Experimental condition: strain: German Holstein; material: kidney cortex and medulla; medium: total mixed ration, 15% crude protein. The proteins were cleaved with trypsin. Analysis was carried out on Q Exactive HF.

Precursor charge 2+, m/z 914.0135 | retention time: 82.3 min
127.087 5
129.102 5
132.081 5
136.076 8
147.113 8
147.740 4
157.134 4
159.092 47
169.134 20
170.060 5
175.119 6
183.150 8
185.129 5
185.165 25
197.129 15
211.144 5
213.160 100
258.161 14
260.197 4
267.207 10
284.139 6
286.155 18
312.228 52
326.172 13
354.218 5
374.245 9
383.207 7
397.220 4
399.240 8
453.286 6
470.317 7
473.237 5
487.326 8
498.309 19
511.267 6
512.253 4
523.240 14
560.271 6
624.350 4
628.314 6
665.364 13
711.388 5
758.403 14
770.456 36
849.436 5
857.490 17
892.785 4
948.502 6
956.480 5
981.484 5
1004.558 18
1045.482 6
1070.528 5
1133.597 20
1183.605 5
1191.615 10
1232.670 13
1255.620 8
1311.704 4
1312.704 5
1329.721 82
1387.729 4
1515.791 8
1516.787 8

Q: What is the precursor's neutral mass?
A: Evaluating 2 × (m/z − 1.00728) gives 1826.012 Da.

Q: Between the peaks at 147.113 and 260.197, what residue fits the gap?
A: That is a gap of 113.084, so it matches leucine or isoleucine (L/I) (residue mass 113.084).

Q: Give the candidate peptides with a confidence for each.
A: VLVWPVEFSPWLNIK
Confidence: almost certain

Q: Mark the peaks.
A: y1-H2O at 129.102, y1 at 147.113, imm W at 159.092, internal PV-CO at 169.134, a2 at 185.165, internal PV at 197.129, b2 at 213.160, internal VW-CO at 258.161, y2 at 260.197, internal WP at 284.139, internal VW at 286.155, b3 at 312.228, internal PVE at 326.172, internal VWP at 383.207, internal LVW at 399.240, internal PVEF at 473.237, y4 at 487.326, b4 at 498.309, internal PWLN at 511.267, internal WPVE at 512.253, internal PVEFS at 560.271, internal PWLNI at 624.350, y11++ at 665.364, y12++ at 758.403, y6 at 770.456, y7 at 857.490, y8 at 1004.558, y9 at 1133.597, y10 at 1232.670, y11-H2O at 1311.704, y11-NH3 at 1312.704, y11 at 1329.721, y12 at 1515.791, y12 13C at 1516.787

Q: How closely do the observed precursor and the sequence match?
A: Theoretical m/z 914.0138; mass error -0.3 ppm.

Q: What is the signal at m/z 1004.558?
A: That's y8 at m/z 1004.558, in other words the last 8 residues (FSPWLNIK), charge 1+.

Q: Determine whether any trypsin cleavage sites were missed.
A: Zero missed sites.